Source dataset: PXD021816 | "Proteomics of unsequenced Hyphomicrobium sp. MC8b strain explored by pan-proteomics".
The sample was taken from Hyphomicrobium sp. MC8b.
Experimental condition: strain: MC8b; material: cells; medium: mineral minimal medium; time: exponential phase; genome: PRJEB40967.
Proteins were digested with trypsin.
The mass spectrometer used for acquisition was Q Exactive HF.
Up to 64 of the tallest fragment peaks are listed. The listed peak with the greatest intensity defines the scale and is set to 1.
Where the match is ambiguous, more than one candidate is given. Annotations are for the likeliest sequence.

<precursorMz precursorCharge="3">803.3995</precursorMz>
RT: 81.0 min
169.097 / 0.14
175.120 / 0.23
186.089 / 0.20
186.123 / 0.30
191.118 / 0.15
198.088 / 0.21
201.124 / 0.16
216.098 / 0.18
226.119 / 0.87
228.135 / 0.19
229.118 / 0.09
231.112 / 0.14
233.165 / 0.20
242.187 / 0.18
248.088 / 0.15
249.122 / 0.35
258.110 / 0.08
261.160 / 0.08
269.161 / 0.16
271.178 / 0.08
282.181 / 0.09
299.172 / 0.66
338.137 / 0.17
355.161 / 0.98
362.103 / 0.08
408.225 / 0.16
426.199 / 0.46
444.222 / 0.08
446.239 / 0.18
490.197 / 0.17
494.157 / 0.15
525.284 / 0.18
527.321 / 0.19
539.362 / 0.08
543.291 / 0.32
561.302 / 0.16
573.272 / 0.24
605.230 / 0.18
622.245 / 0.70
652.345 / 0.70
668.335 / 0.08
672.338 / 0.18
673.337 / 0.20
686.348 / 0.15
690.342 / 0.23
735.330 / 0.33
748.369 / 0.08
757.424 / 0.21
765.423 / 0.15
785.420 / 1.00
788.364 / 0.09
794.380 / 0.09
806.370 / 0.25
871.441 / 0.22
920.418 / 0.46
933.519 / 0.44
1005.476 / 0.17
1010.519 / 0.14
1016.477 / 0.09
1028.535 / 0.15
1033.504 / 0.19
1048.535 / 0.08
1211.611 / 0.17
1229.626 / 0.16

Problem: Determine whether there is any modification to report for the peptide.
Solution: No reportable modification.

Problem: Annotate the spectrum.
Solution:
y2	248.088
a2	249.122
internal INA	299.172
internal PQE	355.161
internal MDD	362.103
internal PQEA	426.199
b4-H2O	444.222
internal AFIN	446.239
internal KMDD	490.197
y4	494.157
b5-H2O	543.291
b5	561.302
y5-NH3	605.230
y5	622.245
b6-H2O	672.338
internal PQEAFI	686.348
b6	690.342
y6	735.330
b7-H2O	785.420
y7-H2O	788.364
y14-H2O^2	794.380
y7	806.370
y8	920.418
b9-H2O	1010.519
y9-NH3	1016.477
b9	1028.535
y9	1033.504
b11-NH3	1211.611

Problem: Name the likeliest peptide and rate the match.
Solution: EFGKVEIPQEAFINALKMDDN
Posterior probability: 99%
Alternatives: none

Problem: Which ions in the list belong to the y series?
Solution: y2, y4, y5, y6, y7, y8 and y9.

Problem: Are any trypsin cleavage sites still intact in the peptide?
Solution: 2 missed: after K4 and K17.

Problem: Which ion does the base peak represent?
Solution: The peak at m/z 785.420 comes from b7-H2O, that is, the first 7 residues (EFGKVEI), charge 1+ after loss of water.